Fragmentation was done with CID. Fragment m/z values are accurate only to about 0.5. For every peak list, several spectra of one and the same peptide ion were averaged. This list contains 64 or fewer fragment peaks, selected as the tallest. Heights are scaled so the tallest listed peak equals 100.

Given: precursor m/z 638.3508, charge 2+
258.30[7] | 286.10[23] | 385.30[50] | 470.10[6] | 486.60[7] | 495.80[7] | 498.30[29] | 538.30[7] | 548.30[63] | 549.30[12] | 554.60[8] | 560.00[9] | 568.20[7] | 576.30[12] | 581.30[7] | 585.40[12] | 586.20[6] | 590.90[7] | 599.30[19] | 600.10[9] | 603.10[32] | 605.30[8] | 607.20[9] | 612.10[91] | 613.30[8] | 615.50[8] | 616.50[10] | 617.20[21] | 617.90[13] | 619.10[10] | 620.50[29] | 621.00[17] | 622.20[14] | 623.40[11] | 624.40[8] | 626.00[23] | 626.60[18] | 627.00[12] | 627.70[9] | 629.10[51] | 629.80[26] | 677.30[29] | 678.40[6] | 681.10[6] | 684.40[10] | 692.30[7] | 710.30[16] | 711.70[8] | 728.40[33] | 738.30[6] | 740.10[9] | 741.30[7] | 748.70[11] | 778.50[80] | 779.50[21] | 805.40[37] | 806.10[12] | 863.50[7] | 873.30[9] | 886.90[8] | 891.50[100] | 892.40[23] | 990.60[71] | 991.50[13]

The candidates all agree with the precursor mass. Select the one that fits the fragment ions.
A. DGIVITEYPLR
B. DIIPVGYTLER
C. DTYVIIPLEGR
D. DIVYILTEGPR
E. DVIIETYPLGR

Best fit: A
b and y ions matched to peaks: 12 for A, 4 for B, 3 for C, 1 for D and 2 for E.

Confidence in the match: 0.99
Annotation: 385.30 = y3+ | 548.30 = y4+ | 677.30 = y5+ | 778.50 = y6+ | 891.50 = y7+ | 990.60 = y8+ | 495.80 = y8++ | 286.10 = b3+ | 498.30 = b5+ | 599.30 = b6+ | 728.40 = b7+ | 581.30 = b6-H2O+ | 710.30 = b7-H2O+ | 258.30 = a3+ | 863.50 = a8+ | 629.10 = precursor-H2O++ | 549.30 = y4+ iso1 | 678.40 = y5+ iso1 | 779.50 = y6+ iso1 | 892.40 = y7+ iso1 | 991.50 = y8+ iso1